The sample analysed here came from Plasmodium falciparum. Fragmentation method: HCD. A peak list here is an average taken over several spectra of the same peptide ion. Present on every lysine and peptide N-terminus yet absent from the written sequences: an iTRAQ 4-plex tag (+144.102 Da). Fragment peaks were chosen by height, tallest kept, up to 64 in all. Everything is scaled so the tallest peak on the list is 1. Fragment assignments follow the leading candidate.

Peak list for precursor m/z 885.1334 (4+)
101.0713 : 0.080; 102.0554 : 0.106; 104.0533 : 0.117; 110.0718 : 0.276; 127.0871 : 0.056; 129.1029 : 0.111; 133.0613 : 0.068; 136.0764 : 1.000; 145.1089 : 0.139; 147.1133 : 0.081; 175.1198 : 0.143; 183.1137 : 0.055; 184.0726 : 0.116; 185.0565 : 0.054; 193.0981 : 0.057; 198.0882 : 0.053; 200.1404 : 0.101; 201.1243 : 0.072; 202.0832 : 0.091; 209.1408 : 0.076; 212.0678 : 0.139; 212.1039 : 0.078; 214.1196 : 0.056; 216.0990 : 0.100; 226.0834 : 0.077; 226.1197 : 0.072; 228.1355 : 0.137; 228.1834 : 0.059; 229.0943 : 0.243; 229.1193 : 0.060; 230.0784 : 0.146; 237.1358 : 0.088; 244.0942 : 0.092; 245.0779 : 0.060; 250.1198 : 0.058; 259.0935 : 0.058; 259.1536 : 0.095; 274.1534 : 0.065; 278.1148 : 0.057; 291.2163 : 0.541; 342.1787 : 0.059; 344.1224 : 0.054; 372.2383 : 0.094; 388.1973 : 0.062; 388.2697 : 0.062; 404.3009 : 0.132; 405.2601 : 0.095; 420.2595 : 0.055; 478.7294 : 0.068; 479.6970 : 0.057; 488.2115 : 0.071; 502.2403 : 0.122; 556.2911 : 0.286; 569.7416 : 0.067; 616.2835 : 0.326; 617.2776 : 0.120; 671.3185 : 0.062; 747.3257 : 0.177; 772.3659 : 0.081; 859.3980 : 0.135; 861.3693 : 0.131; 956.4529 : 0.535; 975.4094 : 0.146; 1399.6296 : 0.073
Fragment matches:
102.0554	immonium E
104.0533	immonium M
110.0718	immonium H
136.0764	immonium Y
145.1089	intact tag
175.1198	y1
183.1137	internal-TV-H2O
198.0882	internal-NT-H2O
201.1243	internal-TV
202.0832	internal-DN-CO
209.1408	internal-VH-CO
214.1196	internal-VN
216.0990	internal-NT
229.0943	internal-NN
230.0784	internal-DN
237.1358	internal-VH
250.1198	internal-NY-CO
274.1534	b1
278.1148	internal-NY
388.1973	b2
478.7294	y8++
502.2403	b3
556.2911	y4
616.2835	b4
617.2776	b4 M+1
671.3185	y5
747.3257	b5
772.3659	y6
859.3980	y7
861.3693	b6
956.4529	y8
975.4094	b7
1399.6296	y12
Best hit: ENNNMNNYGYDDNTVHVNNNTPSTDFFSR (confidence 0.99)
Mods: only the fixed ones
Elemental formula: C145[13C]3H213N44[15N]O55S
Monoisotopic mass: 3536.5045 Da
Share of listed intensity explained: 64%
Cleavages seen: 14 of 28
Order not fixed by the main ion series: Y8-V17, N18-T21, F26-S28